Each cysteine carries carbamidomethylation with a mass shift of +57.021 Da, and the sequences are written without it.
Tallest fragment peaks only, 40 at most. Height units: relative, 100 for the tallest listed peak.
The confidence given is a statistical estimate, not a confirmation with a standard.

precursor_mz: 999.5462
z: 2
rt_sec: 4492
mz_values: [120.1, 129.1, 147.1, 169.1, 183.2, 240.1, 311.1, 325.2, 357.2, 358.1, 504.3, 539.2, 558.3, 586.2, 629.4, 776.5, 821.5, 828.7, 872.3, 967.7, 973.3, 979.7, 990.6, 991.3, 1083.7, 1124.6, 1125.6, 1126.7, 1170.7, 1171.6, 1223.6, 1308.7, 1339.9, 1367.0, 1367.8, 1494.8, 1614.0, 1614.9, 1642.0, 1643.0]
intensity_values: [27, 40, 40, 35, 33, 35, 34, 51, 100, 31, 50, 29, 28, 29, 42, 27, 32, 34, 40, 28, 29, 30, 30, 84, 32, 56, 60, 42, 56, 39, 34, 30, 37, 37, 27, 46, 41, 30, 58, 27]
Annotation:
120.1,immonium F
129.1,a1 or y1-H2O
147.1,y1
325.2,a3
357.2,y3
358.1,y3+i
504.3,y4
558.3,y10^2
586.2,b10^2
821.5,b14^2
828.7,y7
872.3,y15^2
990.6,parent-H2O^2
1083.7,b9
1170.7,b10
1171.6,b10+i
1367.0,b12
1367.8,b12+i
1494.8,b13
1642.0,b14
1643.0,b14+i
Proposed peptide: RVPEICQSLSPVQFPIK
Match probability: 99%
Mods: only the fixed ones | Monoisotopic mass: 1997.0768 Da | Bonds covered: 8 of 16 | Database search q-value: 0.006 | Order taken from the database: R1-V2, P3-Q7, S8-L9, P11-V12, P15-I16

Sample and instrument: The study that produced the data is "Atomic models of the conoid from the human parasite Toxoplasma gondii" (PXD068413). The sample under study is from Toxoplasma gondii. Protease for the digest: trypsin. The spectra were recorded on Orbitrap Eclipse. Fragment tolerance: 0.5 m/z.